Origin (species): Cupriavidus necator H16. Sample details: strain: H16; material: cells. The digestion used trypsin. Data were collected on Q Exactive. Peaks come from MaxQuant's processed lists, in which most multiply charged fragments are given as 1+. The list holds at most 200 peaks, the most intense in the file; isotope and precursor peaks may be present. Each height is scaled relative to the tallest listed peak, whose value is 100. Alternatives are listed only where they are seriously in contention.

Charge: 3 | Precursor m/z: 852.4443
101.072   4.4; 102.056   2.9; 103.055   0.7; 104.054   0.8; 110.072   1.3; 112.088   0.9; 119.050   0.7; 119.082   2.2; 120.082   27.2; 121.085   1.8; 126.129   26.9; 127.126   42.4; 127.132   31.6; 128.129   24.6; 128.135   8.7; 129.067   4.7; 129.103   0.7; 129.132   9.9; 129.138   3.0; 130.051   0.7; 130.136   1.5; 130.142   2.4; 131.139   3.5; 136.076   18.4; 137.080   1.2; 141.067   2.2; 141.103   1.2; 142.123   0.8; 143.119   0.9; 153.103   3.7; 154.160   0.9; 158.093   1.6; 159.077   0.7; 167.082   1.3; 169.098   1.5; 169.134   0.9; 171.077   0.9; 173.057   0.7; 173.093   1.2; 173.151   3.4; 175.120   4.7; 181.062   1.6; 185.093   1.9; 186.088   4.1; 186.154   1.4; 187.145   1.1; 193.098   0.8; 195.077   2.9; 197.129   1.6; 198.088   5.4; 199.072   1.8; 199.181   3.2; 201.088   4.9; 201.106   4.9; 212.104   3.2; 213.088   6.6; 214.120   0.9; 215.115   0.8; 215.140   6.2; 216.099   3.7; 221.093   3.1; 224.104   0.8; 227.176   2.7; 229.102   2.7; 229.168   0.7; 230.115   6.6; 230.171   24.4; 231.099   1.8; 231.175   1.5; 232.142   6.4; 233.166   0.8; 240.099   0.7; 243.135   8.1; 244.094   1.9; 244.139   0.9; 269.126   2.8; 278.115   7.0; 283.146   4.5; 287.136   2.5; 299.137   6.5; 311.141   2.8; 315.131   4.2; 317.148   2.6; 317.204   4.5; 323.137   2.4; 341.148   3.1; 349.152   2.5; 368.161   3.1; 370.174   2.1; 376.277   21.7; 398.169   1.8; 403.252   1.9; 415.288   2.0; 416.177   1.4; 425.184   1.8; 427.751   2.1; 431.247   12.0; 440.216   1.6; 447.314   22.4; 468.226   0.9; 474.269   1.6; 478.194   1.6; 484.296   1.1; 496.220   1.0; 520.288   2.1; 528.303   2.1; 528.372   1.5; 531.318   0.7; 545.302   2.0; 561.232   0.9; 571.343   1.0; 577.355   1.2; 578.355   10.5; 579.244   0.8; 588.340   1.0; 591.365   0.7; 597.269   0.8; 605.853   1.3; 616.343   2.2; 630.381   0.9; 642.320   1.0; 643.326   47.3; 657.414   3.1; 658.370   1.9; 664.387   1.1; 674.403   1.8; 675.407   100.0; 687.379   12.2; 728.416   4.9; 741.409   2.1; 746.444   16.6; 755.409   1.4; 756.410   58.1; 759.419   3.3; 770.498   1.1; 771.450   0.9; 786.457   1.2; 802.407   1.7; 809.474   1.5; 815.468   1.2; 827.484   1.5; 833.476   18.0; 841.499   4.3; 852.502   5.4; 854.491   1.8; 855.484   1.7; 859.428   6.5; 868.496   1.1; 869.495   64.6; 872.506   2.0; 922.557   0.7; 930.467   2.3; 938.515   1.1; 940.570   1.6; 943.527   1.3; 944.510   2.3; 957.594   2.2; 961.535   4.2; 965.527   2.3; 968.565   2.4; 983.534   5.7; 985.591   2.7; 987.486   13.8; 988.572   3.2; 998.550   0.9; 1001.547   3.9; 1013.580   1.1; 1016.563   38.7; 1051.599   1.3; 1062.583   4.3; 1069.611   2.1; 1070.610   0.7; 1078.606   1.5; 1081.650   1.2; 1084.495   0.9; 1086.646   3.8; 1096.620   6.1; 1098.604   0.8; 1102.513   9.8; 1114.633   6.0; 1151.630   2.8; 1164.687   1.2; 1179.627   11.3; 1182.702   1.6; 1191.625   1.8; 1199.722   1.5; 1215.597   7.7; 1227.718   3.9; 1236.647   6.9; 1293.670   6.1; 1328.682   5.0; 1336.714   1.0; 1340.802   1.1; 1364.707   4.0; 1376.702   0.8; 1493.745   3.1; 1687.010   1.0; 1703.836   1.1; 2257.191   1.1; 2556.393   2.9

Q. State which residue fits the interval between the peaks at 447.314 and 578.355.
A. Subtraction gives 131.041, which matches the residue mass of methionine (M) (131.040).

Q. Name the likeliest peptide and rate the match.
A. (tmt)-SNPDIIFYGGAETQSAPMAK(tmt)
Confidence in the match: 99%
Alternatives: -

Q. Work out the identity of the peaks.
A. 101.072 (Imm-Q); 102.056 (Imm-E); 104.054 (Imm-M); 120.082 (Imm-F); 121.085 (Imm-F M+1); 126.129 (tag reporter); 127.126 (tag reporter); 127.132 (tag reporter); 128.129 (tag reporter); 128.135 (tag reporter); 129.067 (internal-GA); 129.132 (tag reporter); 129.138 (tag reporter); 130.136 (tag reporter); 130.142 (tag reporter); 131.139 (tag reporter); 136.076 (Imm-Y); 137.080 (Imm-Y M+1); 141.067 (internal-SA-H2O); 141.103 (internal-AP-CO); 159.077 (internal-SA); 169.098 (internal-AP); 173.093 (internal-AE-CO); 185.093 (internal-PD-CO); 186.088 (internal-GGA); 193.098 (internal-YG-CO); 198.088 (internal-QS-H2O); 199.181 (internal-II-CO); 201.088 (internal-AE); 201.106 (internal-PM-CO); 212.104 (internal-NP); 213.088 (internal-PD); 216.099 (internal-QS); 221.093 (internal-YG); 227.176 (internal-II); 229.102 (internal-PM); 230.115 (internal-TQ); 230.171 (cleaved tag); 231.099 (internal-ET); 231.175 (cleaved tag M+1); 269.126 (internal-QSA-H2O); 278.115 (internal-YGG); 283.146 (internal-FY-CO); 287.136 (internal-QSA); 299.137 (internal-TQS-H2O); 311.141 (internal-FY); 315.131 (internal-GGAE); 317.148 (internal-TQS); 317.204 (b1+); 349.152 (internal-YGGA); 368.161 (internal-FYG); 376.277 (y1+); 403.252 (a2+); 425.184 (internal-FYGG); 431.247 (b2+); 440.216 (internal-NPDI); 447.314 (y2+); 528.303 (b3+); 578.355 (y3+); 643.326 (b4+); 675.407 (y4+); 728.416 (a5+); 746.444 (y5+); 756.410 (b5+); 815.468 (y6-H2O+); 833.476 (y6+); 841.499 (a6+); 869.495 (b6+); 943.527 (y7-H2O+); 944.510 (y7-NH3+); 961.535 (y7+); 988.572 (a7+); 998.550 (b7-H2O+); 1016.563 (b7+); 1062.583 (y8+); 1151.630 (a8+); 1179.627 (b8+); 1191.625 (y9+); 1236.647 (b9+); 1293.670 (b10+); 1336.714 (a11+); 1364.707 (b11+); 1376.702 (y12+); 1493.745 (b12+)